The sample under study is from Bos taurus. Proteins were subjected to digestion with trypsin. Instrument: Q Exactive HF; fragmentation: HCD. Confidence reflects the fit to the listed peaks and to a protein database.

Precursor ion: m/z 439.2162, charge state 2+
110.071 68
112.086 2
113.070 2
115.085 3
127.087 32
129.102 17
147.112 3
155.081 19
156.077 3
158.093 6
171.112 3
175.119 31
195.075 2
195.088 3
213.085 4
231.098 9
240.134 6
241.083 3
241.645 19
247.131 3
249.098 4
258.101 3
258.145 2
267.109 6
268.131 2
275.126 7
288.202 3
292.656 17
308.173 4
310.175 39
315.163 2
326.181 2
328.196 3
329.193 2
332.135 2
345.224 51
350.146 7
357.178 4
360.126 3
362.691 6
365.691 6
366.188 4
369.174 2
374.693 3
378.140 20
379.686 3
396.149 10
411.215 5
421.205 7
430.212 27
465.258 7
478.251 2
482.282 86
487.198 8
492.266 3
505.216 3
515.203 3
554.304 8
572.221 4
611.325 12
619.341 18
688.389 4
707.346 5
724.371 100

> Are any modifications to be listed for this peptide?
Negative.

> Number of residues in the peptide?
Residue count: 7.

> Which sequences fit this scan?
EEHHGIR
Confidence in the match: confident

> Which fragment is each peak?
110.071 (Imm-H), 112.086 (Imm-R-NH3), 158.093 (y1-NH3), 171.112 (internal GI), 175.119 (y1), 195.088 (internal HG), 231.098 (a2), 241.083 (b2-H2O), 241.645 (y4^2), 247.131 (internal HH-CO), 258.101 (b4-H2O^2), 267.109 (b4^2), 275.126 (internal HH), 288.202 (y2), 308.173 (internal HGI), 310.175 (y5^2), 328.196 (y3-NH3), 345.224 (y3), 365.691 (y6-H2O^2), 374.693 (y6^2), 378.140 (b3-H2O), 396.149 (b3), 430.212 (precursor-H2O^2), 465.258 (y4-NH3), 482.282 (y4), 515.203 (b4-H2O), 572.221 (b5-H2O), 619.341 (y5)

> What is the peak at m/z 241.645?
You are looking at y4^2 at m/z 241.645, which corresponds to the last 4 residues (HGIR), charge 2+.

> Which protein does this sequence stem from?
Transaldolase (TALDO1, Q2TBL6), residues 157 to 163.